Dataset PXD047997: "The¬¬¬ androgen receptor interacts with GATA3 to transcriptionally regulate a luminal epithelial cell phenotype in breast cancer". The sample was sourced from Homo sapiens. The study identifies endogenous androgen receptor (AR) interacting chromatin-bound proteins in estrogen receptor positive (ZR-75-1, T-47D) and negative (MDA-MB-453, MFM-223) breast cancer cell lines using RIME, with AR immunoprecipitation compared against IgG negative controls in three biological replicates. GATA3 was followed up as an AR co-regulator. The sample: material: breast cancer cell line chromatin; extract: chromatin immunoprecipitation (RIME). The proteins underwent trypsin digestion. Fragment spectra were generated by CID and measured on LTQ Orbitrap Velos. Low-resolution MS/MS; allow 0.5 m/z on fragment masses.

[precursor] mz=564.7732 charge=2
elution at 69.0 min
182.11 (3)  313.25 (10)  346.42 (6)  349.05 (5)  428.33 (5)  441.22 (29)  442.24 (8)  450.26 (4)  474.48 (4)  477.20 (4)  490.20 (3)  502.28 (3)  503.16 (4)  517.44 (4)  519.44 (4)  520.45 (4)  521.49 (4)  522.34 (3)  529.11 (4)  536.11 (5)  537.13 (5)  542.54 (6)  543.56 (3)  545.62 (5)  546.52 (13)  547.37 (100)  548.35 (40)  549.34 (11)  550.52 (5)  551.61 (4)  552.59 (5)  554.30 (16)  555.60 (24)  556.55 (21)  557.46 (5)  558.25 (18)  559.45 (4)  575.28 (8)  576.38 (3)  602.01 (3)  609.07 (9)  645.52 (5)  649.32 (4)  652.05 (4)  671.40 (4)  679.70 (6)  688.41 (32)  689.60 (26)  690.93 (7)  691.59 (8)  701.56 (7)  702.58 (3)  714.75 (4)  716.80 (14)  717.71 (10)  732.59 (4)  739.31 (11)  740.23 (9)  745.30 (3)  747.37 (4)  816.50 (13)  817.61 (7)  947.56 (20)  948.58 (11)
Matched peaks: 182.11 y1 | 313.25 y2 | 428.33 b4 | 441.22 y4 | 442.24 y4 isotope | 547.37 a5 | 554.30 y5 | 555.60 parent-H2O²⁺ | 558.25 b5-NH3 | 575.28 b5 | 576.38 b5 isotope | 671.40 b6-NH3 | 688.41 b6 | 816.50 b8 | 817.61 b8 isotope | 947.56 b9 | 948.58 b9 isotope
Possible peptides:
1. IADQFLGAMY, near certain
Modifications: none
Formula: C52H77N11O15S
Mass error: -0.3 ppm
Explained intensity: 48%
Protein match: Lysine-specific histone demethylase 1A (KDM1A, O60341)
Location: 825-834
Protein's organism: Homo sapiens
Cleavage: one end was not made by the enzyme
Residues whose order the peaks leave open: I1-Q4, G7-A8